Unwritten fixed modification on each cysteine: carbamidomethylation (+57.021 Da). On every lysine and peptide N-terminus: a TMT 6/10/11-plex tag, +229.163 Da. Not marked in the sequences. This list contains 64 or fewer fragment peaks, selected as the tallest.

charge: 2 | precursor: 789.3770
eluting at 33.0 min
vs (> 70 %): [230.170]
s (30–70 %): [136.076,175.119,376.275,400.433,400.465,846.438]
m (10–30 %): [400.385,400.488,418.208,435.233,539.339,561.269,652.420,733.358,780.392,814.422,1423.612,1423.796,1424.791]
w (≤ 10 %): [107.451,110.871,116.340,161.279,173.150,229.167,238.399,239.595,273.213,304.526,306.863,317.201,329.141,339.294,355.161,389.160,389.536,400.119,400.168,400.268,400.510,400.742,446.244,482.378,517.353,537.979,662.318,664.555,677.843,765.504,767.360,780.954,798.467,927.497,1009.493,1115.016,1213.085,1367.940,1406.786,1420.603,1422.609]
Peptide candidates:
- SEDTAIYYCAR (likely)
- SEDTALYYCAR (unlikely)
Leucine and isoleucine cannot be told apart here.
Peak identities (best match): 230.170 = intact tag, 136.076 = Y immonium, 175.119 = y1, 846.438 = b6, 733.358 = b5, 561.269 = b3, 446.244 = b2, 317.201 = b1, 1009.493 = b7, 662.318 = b4, 389.160 = y3-NH3

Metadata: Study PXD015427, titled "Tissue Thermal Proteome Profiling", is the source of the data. The sample was prepared from Rattus norvegicus. Peptides were generated by digestion with trypsin. Instrument and fragmentation method: Q Exactive, HCD.